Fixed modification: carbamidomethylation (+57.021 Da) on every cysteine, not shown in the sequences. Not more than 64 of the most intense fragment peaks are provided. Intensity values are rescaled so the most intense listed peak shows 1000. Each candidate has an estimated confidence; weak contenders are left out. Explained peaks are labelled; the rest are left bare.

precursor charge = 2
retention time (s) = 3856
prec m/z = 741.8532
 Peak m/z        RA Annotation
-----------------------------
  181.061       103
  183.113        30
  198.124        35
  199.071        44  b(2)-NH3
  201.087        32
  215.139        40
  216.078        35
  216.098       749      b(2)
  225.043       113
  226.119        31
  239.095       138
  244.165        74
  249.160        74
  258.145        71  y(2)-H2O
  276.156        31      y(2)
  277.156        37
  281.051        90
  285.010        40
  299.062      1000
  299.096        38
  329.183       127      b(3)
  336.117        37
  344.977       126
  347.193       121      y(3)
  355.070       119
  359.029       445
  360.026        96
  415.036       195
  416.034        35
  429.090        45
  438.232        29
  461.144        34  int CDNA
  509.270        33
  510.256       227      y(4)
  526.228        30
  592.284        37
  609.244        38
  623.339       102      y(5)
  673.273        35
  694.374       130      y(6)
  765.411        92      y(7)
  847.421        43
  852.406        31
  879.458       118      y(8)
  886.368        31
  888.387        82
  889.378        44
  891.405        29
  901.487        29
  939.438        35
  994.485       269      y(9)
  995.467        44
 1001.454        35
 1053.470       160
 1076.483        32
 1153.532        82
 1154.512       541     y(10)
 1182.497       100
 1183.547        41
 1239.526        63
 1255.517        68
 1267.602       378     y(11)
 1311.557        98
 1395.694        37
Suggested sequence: SQICDNAALYAQ(deam)K [0.99]
Mods: deamidation on Q12 | Precursor error: +6.6 ppm

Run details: Derived from Homo sapiens. The sample: run type: fraction series; material: cell lysate tryptic digest; method: 2D SCX-RP UHPLC-MS/MS, long gradients; fraction: SCX 10 mM salt step. Peptides were produced with trypsin as the protease. Precursor fragmentation: HCD.